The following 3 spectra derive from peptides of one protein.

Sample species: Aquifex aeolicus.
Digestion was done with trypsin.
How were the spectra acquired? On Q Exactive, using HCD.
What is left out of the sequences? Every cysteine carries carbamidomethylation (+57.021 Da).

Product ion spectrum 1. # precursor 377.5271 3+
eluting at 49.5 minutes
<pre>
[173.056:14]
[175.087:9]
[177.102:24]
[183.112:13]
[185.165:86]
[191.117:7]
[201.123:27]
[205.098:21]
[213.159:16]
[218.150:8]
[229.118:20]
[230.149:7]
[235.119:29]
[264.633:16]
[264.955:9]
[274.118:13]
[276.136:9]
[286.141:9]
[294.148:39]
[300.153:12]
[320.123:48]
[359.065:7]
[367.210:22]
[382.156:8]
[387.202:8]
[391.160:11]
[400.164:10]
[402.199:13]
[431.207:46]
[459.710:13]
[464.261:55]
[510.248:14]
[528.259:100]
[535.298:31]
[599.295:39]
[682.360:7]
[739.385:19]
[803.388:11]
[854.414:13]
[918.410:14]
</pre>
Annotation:
| m/z | ion |
|---|---|
| 294.15 | y2 |
| 431.21 | y3 |
| 528.26 | y4 |
| 264.63 | y4++ |
| 599.30 | y5 |
| 300.15 | y5++ |
| 803.39 | y7 |
| 402.20 | y7++ |
| 918.41 | y8 |
| 459.71 | y8++ |
| 213.16 | b2 |
| 230.15 | y2-CH4SO |
| 276.14 | y2-H2O |
| 367.21 | y3-CH4SO |
| 464.26 | y4-CH4SO |
| 510.25 | y4-H2O |
| 535.30 | y5-CH4SO |
| 739.39 | y7-CH4SO |
| 854.41 | y8-CH4SO |
| 682.36 | b7-H2O |
| 185.17 | a2 |
| 173.06 | internal DG |
| 177.10 | internal GF-CO |
| 201.12 | internal LD-CO |
| 205.10 | internal GF |
| 229.12 | internal LD |
| 235.12 | internal PH |
| 286.14 | internal LDG |
| 320.12 | internal DGF |
| 382.16 | internal PHM[Oxidation] |
| 391.16 | internal DGFA |
Leading candidate: VLDGFAPHM[Oxidation]K (prob. 0.99)

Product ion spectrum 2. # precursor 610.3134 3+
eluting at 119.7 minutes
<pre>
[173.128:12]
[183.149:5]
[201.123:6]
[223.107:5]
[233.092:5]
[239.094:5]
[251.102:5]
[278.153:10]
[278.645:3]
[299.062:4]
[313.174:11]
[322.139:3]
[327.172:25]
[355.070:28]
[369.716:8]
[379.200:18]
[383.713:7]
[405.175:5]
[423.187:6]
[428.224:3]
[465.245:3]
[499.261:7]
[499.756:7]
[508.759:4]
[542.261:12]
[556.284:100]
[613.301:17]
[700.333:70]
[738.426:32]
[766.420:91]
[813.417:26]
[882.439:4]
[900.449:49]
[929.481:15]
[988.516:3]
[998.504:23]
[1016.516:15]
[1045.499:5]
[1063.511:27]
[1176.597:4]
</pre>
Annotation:
| m/z | ion |
|---|---|
| 278.15 | y2 |
| 379.20 | y3 |
| 542.26 | y4 |
| 613.30 | y5 |
| 700.33 | y6 |
| 813.42 | y7 |
| 900.45 | y8 |
| 1063.51 | y9 |
| 1176.60 | y10 |
| 428.22 | b4 |
| 499.26 | b5 |
| 556.28 | b6 |
| 278.65 | b6++ |
| 327.17 | b7++ |
| 766.42 | b8 |
| 383.71 | b8++ |
| 929.48 | b9 |
| 465.25 | b9++ |
| 1016.52 | b10 |
| 508.76 | b10++ |
| 882.44 | y8-H2O |
| 1045.50 | y9-H2O |
| 998.50 | b10-H2O |
| 499.76 | b10-H2O++ |
| 738.43 | a8 |
| 988.52 | a10 |
| 173.13 | internal SI-CO |
| 201.12 | internal SI |
| 223.11 | internal YS-CO |
| 233.09 | internal YS-H2O |
| 251.10 | internal YS |
| 322.14 | internal SAY |
| 423.19 | internal SAYT |
Leading candidate: DRGVAGPLYSISAYTMK (prob. 0.99)

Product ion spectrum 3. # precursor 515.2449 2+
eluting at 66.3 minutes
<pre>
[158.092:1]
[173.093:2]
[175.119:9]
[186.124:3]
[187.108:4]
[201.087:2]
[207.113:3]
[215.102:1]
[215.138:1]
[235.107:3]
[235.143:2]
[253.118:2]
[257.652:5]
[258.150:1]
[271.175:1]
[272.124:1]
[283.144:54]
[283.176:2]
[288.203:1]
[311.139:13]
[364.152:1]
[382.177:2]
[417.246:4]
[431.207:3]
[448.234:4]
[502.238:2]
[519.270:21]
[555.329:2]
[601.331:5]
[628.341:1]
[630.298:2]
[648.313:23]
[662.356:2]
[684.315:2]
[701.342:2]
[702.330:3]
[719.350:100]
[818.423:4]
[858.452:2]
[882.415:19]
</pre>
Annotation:
| m/z | ion |
|---|---|
| 175.12 | y1 |
| 288.20 | y2 |
| 448.23 | y3 |
| 519.27 | y4 |
| 648.31 | y5 |
| 719.35 | y6 |
| 882.42 | y7 |
| 311.14 | b2 |
| 382.18 | b3 |
| 158.09 | y1-NH3 |
| 271.18 | y2-NH3 |
| 431.21 | y3-NH3 |
| 630.30 | y5-H2O |
| 701.34 | y6-H2O |
| 702.33 | y6-NH3 |
| 283.14 | a2 |
| 173.09 | internal AE-CO |
| 201.09 | internal AE |
| 207.11 | internal YA-CO |
| 235.11 | internal YA |
| 272.12 | internal AEA |
| 364.15 | internal YAE |
Leading candidate: FYAEACLR (prob. 0.99)

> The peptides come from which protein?
Myo-inositol-1-phosphate synthase GAPDH-like domain-containing protein (aq_1763, O67641).

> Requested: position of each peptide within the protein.
VLDGFAPHMK (93-102), FYAEACLR (149-156), DRGVAGPLYSISAYTMK (323-339).

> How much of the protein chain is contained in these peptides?
The peptides include 35 of the 364 residues of the protein (10%).